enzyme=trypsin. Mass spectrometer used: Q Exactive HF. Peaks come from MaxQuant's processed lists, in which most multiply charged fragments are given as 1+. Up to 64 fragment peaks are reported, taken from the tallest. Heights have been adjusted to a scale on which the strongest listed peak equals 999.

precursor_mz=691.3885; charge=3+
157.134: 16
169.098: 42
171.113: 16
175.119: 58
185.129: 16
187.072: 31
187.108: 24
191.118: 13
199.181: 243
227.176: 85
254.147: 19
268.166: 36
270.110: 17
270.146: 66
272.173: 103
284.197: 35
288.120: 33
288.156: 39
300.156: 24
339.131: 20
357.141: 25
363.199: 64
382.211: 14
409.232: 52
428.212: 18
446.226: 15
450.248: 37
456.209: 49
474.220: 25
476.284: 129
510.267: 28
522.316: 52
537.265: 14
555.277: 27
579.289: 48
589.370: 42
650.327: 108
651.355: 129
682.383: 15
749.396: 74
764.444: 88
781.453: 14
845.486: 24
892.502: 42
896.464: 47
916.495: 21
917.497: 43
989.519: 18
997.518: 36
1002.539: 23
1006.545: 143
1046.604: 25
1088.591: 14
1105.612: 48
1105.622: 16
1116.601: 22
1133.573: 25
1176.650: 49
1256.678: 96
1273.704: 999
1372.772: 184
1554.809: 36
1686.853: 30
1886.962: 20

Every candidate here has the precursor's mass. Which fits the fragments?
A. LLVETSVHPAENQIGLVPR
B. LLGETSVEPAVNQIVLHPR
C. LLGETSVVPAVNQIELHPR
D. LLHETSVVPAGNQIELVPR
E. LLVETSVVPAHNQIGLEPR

Best fit: C

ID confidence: high
Annotation:
1273.704 → y11
199.181 → a2
1372.772 → y12
1006.545 → y8
651.355 → y5
272.173 → y2
1256.678 → y11-NH3
764.444 → y6
227.176 → b2
270.146 → int. TSV-H2O
175.119 → y1
409.232 → y3
522.316 → y4
1176.650 → y10
1105.612 → y9
892.502 → y7
169.098 → int. PA
288.156 → int. TSV
268.166 → int. VPA
284.197 → b3
288.120 → int. GET
187.072 → int. GE
510.267 → int. PAVNQ
300.156 → int. LGE
187.108 → int. SV
989.519 → y8-NH3
270.110 → int. GET-H2O
171.113 → int. LG
682.383 → b7-H2O
1088.591 → y9-NH3
781.453 → b8-H2O
382.211 → int. PAVN